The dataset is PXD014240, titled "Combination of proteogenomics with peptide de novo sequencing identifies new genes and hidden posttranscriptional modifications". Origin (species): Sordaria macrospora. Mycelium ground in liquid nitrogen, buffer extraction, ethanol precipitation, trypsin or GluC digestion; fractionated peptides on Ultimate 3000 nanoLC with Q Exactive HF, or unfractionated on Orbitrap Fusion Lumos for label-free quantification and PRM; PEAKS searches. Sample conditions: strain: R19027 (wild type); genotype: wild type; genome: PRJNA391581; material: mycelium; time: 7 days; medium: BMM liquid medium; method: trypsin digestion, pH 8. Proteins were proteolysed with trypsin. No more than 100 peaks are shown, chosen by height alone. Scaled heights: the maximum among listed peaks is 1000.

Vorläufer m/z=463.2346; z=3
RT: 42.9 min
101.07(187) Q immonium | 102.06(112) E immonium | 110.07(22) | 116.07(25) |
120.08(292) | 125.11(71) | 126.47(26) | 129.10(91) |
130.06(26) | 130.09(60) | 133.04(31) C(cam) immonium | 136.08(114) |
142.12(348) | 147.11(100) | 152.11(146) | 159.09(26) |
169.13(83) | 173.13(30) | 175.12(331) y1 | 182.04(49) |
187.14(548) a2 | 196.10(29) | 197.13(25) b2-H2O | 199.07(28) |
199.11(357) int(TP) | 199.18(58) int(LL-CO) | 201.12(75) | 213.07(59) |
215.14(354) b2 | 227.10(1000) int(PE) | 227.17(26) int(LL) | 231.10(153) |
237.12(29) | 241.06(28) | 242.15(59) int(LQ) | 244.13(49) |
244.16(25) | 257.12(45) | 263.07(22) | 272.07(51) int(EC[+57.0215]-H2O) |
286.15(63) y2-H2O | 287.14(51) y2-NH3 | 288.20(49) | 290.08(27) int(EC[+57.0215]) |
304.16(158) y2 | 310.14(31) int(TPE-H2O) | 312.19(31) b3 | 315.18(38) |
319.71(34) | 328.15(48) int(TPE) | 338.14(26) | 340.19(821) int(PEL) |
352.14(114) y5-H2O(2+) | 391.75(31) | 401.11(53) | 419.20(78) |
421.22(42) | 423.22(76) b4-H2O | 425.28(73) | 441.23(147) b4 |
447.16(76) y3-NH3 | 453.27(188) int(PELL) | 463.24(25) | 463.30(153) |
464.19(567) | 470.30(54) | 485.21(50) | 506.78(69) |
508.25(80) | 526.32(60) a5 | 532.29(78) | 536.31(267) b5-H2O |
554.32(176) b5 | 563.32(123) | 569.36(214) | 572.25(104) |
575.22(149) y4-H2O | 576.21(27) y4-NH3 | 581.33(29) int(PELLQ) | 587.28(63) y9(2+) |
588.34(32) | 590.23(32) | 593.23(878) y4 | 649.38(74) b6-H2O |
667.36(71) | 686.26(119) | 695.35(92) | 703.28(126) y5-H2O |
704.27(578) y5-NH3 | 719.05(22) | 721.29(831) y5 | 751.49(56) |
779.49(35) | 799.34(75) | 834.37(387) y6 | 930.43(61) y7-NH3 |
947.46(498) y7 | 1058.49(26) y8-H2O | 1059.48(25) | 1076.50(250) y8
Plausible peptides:
- LTPELLQEC[+57.0215]ER (prob. 0.99)
Modified residues: carbamidomethylation on C9
Backbone bonds with an ion: 8 of 10
Measured neutral mass: 1386.682 Da